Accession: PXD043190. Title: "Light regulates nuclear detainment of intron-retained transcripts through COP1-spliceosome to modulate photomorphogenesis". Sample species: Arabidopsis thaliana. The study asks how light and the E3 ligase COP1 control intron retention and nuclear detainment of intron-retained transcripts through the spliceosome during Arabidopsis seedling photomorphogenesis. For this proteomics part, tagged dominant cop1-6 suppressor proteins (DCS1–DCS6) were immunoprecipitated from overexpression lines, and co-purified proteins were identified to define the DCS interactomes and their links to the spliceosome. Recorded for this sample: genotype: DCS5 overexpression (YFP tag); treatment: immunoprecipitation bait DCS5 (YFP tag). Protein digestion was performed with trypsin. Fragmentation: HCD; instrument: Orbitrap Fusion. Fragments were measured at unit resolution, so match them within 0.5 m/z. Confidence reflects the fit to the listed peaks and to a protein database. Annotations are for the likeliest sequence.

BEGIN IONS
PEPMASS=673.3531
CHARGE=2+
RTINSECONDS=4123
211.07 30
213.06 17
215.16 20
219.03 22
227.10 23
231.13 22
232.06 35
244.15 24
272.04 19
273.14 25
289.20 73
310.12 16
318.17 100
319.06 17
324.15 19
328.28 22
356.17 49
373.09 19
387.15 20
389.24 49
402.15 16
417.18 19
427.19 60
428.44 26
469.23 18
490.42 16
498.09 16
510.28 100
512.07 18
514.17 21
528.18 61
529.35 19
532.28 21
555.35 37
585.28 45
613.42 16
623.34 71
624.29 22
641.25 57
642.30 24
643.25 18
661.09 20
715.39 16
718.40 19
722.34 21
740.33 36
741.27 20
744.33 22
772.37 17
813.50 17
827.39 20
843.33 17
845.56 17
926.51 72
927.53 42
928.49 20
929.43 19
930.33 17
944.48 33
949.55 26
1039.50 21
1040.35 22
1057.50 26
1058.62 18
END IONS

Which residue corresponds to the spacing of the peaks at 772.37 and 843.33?
Between the peaks lies a gap of 70.96, matching alanine (A), for which the residue mass is 71.04.

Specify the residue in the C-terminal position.
N = asparagine.

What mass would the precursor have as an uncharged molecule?
Computed: 1344.692 Da. Method: (m/z − 1.00728) × 2.

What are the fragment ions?
y_3 +VGN: 289.20
y_4 +I: 402.15
b_3 +IGF: 318.17
b_4 +V: 417.18
b_5 +P: 514.17
b_7 +EE: 772.37
b_8 +A: 843.33
b_9 +T: 944.48
b_10 +I: 1057.50
y_3-NH3: 272.04
b_9-H2O: 926.51
b_10-H2O: 1039.50
a_4: 389.24
b_9-H2O iso1: 927.53
b_10 iso1: 1058.62

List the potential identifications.
IGFVPEEATIVGN [firm]

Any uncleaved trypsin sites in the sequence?
There are none.